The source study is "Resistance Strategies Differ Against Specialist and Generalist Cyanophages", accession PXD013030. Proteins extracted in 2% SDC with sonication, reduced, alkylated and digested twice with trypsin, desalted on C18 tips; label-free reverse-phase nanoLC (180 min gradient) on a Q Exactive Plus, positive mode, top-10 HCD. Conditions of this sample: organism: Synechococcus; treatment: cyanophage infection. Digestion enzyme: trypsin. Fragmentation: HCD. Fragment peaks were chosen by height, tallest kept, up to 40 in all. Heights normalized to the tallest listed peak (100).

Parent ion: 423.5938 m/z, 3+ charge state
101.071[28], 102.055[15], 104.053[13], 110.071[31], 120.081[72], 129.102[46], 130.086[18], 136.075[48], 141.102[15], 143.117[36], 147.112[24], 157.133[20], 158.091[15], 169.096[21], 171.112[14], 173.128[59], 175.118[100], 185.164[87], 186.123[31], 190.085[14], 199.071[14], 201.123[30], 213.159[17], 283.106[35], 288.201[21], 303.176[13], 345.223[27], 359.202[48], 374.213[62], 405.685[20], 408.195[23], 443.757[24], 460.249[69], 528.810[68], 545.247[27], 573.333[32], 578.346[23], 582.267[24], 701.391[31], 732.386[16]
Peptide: LVGLK[+57.0215]QLTPSR, tentative, 55%; alternatively LVGLK[+57.0215]QITPSR, doubtful, 35%
Neutral mass: 1267.760 Da
Interpreted peaks (first sequence):
101.071[28] (imm Q), 102.055[15] (unknown), 104.053[13] (unknown), 110.071[31] (unknown), 120.081[72] (unknown), 129.102[46] (unknown), 130.086[18] (unknown), 136.075[48] (unknown), 141.102[15] (unknown), 143.117[36] (unknown), 147.112[24] (unknown), 157.133[20] (unknown), 158.091[15] (y1-NH3), 169.096[21] (unknown), 171.112[14] (unknown), 173.128[59] (unknown), 175.118[100] (y1), 185.164[87] (a2), 186.123[31] (unknown), 190.085[14] (unknown), 199.071[14] (unknown), 201.123[30] (unknown), 213.159[17] (b2), 283.106[35] (unknown), 288.201[21] (unknown), 303.176[13] (unknown), 345.223[27] (unknown), 359.202[48] (y3), 374.213[62] (unknown), 405.685[20] (unknown), 408.195[23] (unknown), 443.757[24] (y7++), 460.249[69] (y4), 528.810[68] (y9++), 545.247[27] (unknown), 573.333[32] (y5), 578.346[23] (y10++), 582.267[24] (unknown), 701.391[31] (y6), 732.386[16] (unknown)